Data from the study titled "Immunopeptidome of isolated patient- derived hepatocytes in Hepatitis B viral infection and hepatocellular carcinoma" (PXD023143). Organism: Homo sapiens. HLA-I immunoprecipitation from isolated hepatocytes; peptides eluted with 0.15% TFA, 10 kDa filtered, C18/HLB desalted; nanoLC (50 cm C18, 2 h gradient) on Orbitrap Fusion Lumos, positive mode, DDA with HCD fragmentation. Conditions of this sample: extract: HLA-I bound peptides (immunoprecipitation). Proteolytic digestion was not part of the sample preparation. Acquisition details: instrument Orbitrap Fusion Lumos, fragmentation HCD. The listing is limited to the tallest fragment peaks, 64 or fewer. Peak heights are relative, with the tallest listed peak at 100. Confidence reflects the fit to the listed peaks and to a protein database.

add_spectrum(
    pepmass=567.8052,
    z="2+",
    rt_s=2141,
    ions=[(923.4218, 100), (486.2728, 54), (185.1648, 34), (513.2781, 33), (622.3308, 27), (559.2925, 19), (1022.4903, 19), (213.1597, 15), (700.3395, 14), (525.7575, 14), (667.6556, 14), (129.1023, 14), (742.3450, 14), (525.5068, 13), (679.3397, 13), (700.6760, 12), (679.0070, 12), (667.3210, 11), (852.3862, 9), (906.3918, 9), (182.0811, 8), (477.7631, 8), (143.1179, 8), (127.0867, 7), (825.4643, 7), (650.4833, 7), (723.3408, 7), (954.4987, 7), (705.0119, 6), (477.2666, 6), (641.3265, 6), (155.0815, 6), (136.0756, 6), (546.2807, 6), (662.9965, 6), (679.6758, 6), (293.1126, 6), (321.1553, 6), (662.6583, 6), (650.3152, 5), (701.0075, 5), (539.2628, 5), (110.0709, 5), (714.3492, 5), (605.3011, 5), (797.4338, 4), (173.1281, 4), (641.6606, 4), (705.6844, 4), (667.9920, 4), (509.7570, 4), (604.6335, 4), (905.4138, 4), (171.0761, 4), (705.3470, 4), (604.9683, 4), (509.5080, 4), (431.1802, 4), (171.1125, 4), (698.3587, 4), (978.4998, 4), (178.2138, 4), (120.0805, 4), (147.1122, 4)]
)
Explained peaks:
imm Y	136.08
y1	182.08
y2-NH3	321.16
b8 2+	477.27
b4	513.28
p-NH3 2+	559.29
y5-NH3	605.30
y5	622.33
b6	698.36
b7	797.43
y8	978.50
Matches:
1. RIQDQGVRY, 99%
Modifications: none
Molecular formula: C48H79N17O15
Monoisotopic mass: 1133.5942 Da
Cleavages seen: 5 of 8
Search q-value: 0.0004
Protein: Zinc finger protein ZPR1 (ZPR1, O75312)
Protein's organism: Homo sapiens
Observed mass: 1133.596 Da
Residues whose order the peaks leave open: I2-D4, Q5-G6